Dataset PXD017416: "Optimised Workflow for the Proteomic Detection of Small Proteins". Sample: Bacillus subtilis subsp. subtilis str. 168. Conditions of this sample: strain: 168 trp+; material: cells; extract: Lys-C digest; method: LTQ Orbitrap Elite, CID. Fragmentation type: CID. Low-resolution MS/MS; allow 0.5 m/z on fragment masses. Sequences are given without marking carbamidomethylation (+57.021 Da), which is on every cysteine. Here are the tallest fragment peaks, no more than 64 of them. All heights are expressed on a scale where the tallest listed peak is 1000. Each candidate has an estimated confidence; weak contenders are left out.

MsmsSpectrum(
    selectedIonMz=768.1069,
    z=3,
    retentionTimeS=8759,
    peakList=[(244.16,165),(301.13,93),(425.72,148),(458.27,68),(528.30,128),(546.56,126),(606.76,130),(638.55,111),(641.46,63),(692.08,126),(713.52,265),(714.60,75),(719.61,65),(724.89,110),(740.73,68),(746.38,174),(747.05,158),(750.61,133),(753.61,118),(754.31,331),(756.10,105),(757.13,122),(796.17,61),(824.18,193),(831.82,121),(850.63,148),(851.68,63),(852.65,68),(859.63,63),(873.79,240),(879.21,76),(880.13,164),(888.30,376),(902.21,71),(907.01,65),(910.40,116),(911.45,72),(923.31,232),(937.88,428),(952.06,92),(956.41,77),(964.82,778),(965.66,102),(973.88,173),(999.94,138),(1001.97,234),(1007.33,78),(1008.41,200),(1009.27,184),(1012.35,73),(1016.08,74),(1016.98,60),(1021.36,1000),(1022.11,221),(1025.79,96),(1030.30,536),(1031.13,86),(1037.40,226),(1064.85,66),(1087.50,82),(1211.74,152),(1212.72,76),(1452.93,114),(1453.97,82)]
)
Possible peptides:
1) [+43.0058]-SVAQVILRWDLQHGVVTIPK - 85%
Mods: carbamylation on the N-terminus | Elemental formula: C105H172N30O28 | Theoretical neutral mass: 2301.2957 Da | Precursor error: +1.4 ppm | Bond coverage: 15 of 19 | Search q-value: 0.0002 | Taxon: Bacillus subtilis | Precursor neutral mass: 2301.299 Da
Identified fragments: 1021.36 [b_18-H2O++], 964.82 [b_17-H2O++], 1030.30 [b_18++], 937.88 [y_16++], 888.30 [y_15++], 754.31 [b_7+], 713.52 [y_7+], 873.79 [b_15++], 1001.97 [y_17++], 923.31 [b_16++], 1037.40 [y_18++], 824.18 [b_14++], 973.88 [b_17++], 244.16 [y_2+], 1211.74 [b_10+], 850.63 [y_8+], 606.76 [b_10++], 528.30 [b_5+], 692.08 [y_18+++], 546.56 [y_10++], 831.82 [y_14++], 1452.93 [b_12+], 638.55 [y_6-H2O+], 724.89 [y_19+++], 301.13 [b_3+], 1453.97 [b_12+ 13C], 1212.72 [b_10+ 13C], 879.21 [y_15-H2O++], 714.60 [y_7+ 13C], 458.27 [y_4+], 851.68 [y_8+ 13C], 641.46 [b_6+]